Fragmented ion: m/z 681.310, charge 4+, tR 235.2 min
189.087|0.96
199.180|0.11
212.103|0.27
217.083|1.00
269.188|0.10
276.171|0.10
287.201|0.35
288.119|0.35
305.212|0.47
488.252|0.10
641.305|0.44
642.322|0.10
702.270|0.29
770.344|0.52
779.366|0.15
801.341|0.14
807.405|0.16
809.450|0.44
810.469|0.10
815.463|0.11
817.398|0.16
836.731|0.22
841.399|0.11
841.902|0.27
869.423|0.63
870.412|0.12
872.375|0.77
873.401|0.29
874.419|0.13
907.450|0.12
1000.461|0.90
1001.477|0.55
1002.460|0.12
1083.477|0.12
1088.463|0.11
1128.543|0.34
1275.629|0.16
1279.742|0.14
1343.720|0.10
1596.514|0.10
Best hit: SEAVADREDDPNFFKMVEGFFDR selected as M+1 (moderate, 65%) or SEAVADREDDPN(deam)FFKMVEGFFDR (very weak, 25%)
Protein match: Glutamate dehydrogenase 1, mitochondrial (GLUD1, P00367); Species: Homo sapiens
What each peak is (first sequence):
a2	189.087
internal-PN	212.103
b2	217.083
internal-FK	276.171
b3	288.119
internal-KMVE	488.252
y5	641.305
y6	770.344
y13²⁺	817.398
y7	869.423
y8	1000.461
b10	1088.463
y9	1128.543
y10	1275.629

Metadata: Origin (species): Homo sapiens. Experimental condition: material: colon mucosa biopsy (sigmoid); clinical group: ulcerative colitis (non-inflamed tissue); method: nanoLC C18, Q Exactive Plus, positive DDA, label-free. These are HCD spectra.